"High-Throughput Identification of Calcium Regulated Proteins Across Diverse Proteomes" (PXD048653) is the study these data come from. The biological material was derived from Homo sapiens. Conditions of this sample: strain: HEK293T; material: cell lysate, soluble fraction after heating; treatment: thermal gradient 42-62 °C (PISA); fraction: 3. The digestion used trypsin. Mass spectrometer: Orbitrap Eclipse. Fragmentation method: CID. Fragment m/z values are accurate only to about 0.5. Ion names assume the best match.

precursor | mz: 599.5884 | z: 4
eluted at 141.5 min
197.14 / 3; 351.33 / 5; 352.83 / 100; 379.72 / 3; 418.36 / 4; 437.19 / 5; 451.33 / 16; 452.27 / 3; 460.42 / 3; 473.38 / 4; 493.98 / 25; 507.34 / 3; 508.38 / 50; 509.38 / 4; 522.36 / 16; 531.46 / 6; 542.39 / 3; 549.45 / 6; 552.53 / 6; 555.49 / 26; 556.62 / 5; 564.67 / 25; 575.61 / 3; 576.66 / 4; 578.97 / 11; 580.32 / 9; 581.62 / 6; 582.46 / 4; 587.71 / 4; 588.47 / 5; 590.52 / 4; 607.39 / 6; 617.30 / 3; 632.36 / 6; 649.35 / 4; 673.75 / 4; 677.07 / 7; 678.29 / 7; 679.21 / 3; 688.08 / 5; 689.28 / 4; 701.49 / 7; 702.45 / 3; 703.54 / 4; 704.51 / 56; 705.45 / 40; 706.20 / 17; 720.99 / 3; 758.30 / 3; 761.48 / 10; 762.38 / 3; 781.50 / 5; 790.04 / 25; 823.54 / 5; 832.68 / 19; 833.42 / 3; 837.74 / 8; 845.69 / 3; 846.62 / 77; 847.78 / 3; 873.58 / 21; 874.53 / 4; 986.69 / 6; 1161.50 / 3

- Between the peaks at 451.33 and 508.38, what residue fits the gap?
  The interval measures 57.05 and matches glycine (G), residue mass 57.02.

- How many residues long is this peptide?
  It has 18 residues.

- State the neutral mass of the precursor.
  The neutral mass is 2394.324 Da, from (m/z − 1.00728) × 4.

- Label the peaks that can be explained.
  352.83: y4^2+, 418.36: b1, 451.33: y1, 452.27: y1 iso1, 493.98: b7^2+, 508.38: y2, 509.38: y2 iso1, 522.36: b8^2+, 531.46: b2, 588.47: b3, 607.39: y3, 677.07: y10^2+, 688.08: b11^2+, 701.49: b4, 702.45: b4 iso1, 704.51: y4, 761.48: b12^2+, 790.04: b13^2+, 837.74: b14-H2O^2+, 846.62: b14^2+, 873.58: b6, 986.69: b7

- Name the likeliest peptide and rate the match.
  [+304.2071]-ILGLGDLGC[+57.0215]NGM[+15.9949]GIPVGK[+304.2071]
ID confidence: 99%
Not ruled out: none found

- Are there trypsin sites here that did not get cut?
  It has none.